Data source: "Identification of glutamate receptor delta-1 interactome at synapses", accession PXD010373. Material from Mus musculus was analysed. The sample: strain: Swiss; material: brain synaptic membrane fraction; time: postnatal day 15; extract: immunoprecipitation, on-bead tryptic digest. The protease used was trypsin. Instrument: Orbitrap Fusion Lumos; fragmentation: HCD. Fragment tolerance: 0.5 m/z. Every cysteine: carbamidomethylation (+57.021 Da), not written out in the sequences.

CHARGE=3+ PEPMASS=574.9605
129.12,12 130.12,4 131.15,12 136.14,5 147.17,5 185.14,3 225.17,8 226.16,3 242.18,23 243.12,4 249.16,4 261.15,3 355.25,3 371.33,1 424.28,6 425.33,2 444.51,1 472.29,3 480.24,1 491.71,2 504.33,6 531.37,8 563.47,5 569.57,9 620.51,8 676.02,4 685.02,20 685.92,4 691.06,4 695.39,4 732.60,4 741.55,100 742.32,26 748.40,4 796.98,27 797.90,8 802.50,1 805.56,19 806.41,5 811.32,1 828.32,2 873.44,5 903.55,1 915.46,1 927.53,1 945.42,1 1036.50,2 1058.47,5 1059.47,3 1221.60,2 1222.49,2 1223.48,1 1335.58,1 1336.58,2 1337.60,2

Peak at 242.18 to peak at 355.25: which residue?
The observed gap, 113.07, agrees with the residue mass of leucine or isoleucine (L/I), 113.08.

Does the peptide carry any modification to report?
No.

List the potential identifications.
LQLEQERLSSDYNK
Conf.: confident

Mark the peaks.
129.12 y1-H2O | 131.15 y2^2+ | 136.14 immonium Y | 147.17 y1 | 225.17 b2-NH3 | 242.18 b2 | 261.15 y2 | 355.25 b3 | 424.28 y3 | 425.33 y3 isotope | 620.51 y10^2+ | 676.02 y11-H2O^2+ | 685.02 y11^2+ | 695.39 y6-H2O | 741.55 y12^2+ or b6 | 805.56 y13^2+

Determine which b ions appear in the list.
b2 and b3.

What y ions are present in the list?
y1, y2, y3, y10, y11 and y13.

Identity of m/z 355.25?
At m/z 355.25 the ion is b3, which denotes the first 3 residues (LQL), charge 1+.

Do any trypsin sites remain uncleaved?
The peptide has 1, after R7.